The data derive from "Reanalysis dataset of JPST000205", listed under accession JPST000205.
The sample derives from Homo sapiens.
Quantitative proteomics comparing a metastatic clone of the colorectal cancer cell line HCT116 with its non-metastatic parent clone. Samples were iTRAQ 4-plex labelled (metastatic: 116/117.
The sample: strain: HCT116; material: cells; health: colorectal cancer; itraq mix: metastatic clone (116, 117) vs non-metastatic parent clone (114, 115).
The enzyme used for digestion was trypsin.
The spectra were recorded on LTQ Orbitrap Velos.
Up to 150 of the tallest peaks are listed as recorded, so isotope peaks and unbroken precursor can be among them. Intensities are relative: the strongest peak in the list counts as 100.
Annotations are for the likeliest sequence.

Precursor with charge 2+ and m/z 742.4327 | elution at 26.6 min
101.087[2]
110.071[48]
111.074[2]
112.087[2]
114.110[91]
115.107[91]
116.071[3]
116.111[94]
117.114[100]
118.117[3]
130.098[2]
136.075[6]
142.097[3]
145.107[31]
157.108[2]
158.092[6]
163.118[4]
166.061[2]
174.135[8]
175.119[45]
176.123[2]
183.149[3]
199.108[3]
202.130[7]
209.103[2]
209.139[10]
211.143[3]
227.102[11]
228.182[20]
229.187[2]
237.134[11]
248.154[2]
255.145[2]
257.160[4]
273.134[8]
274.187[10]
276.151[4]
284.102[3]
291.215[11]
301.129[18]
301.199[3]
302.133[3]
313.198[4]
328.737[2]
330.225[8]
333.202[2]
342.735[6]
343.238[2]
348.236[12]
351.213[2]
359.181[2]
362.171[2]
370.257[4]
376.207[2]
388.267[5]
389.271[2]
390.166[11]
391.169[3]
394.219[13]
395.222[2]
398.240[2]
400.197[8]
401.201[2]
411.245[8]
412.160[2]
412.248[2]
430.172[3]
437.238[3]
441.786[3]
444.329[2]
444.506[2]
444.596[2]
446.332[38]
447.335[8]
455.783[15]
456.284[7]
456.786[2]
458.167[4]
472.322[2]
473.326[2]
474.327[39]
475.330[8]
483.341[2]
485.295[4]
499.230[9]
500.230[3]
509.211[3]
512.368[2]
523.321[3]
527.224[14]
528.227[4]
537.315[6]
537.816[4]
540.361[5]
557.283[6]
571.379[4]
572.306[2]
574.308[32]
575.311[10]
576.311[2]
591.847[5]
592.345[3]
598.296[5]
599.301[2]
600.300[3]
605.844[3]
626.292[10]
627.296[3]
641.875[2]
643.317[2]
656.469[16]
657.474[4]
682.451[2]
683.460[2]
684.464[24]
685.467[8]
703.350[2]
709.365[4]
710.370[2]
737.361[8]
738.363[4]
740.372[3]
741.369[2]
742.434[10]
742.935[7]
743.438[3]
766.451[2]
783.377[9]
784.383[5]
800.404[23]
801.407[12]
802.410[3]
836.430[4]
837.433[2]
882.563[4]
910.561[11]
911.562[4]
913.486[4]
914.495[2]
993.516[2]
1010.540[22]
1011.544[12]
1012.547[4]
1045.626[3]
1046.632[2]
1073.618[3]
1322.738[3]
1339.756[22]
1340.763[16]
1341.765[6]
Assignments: {"175.119": "y1", "274.187": "y2", "411.245": "y3", "574.308": "y4", "703.350": "y5", "800.404": "y6", "913.486": "y7", "1010.540": "y8", "641.875": "y9++", "202.130": "b1", "474.327": "b2", "571.379": "b3", "684.464": "b4", "910.561": "b6", "455.783": "b6++", "1073.618": "b7", "537.315": "b7++", "605.844": "b8++", "157.108": "y1-H2O", "158.092": "y1-NH3", "257.160": "y2-NH3", "394.219": "y3-NH3", "557.283": "y4-NH3", "783.377": "y6-NH3", "993.516": "y8-NH3", "174.135": "a1", "446.332": "a2", "656.469": "a4", "882.563": "a6", "1045.626": "a7", "742.434": "precursor++", "183.149": "internal PL-CO", "199.108": "internal PE-CO", "209.139": "internal HV-CO", "211.143": "internal PL", "227.102": "internal PE", "237.134": "internal HV", "273.134": "internal YH-CO", "301.129": "internal YH", "370.257": "internal K[iTRAQ4plex]P", "390.166": "internal PEY", "400.197": "internal YHV", "412.160": "internal EYH-H2O", "430.172": "internal EYH", "437.238": "internal PLPE", "483.341": "internal K[iTRAQ4plex]PL", "527.224": "internal PEYH", "600.300": "internal PLPEY", "626.292": "internal PEYHV", "737.361": "internal PLPEYH", "110.071": "imm. H", "112.087": "imm. R-NH3", "136.075": "imm. Y", "145.107": "tag ion", "114.110": "tag reporter", "115.107": "tag reporter", "116.111": "tag reporter", "117.114": "tag reporter", "111.074": "imm. H M+1", "118.117": "tag reporter M+1", "176.123": "y1 M+1", "302.133": "internal YH M+1", "391.169": "internal PEY M+1", "395.222": "y3-NH3 M+1", "401.201": "internal YHV M+1", "412.248": "y3 M+1", "447.335": "a2 M+1", "456.284": "b6++ M+1", "456.786": "b6++ M+2", "475.330": "b2 M+1", "528.227": "internal PEYH M+1", "537.816": "b7++ M+1", "575.311": "y4 M+1", "576.311": "y4 M+2", "627.296": "internal PEYHV M+1", "657.474": "a4 M+1", "685.467": "b4 M+1", "738.363": "internal PLPEYH M+1", "742.935": "precursor++ M+1", "743.438": "precursor++ M+2", "784.383": "y6-NH3 M+1", "801.407": "y6 M+1", "802.410": "y6 M+2", "911.562": "b6 M+1", "914.495": "y7 M+1", "1011.544": "y8 M+1", "1012.547": "y8 M+2", "1046.632": "a7 M+1"}
Assignment: [iTRAQ4plex]-GK[iTRAQ4plex]PLPEYHVR
Confidence: high, 99%
Modifications: an iTRAQ 4-plex tag on the N-terminus and an iTRAQ 4-plex tag on K2
Chemical formula: C63[13C]6H110N18[15N]2O16
Calculated monoisotopic mass: 1482.8551 Da
Precursor error: -2.8 ppm
Backbone bonds with an ion: 9 of 9
Protein match: DNA-dependent protein kinase catalytic subunit (PRKDC, P78527)
Protein positions: 3709-3718
Observed mass: 1482.851 Da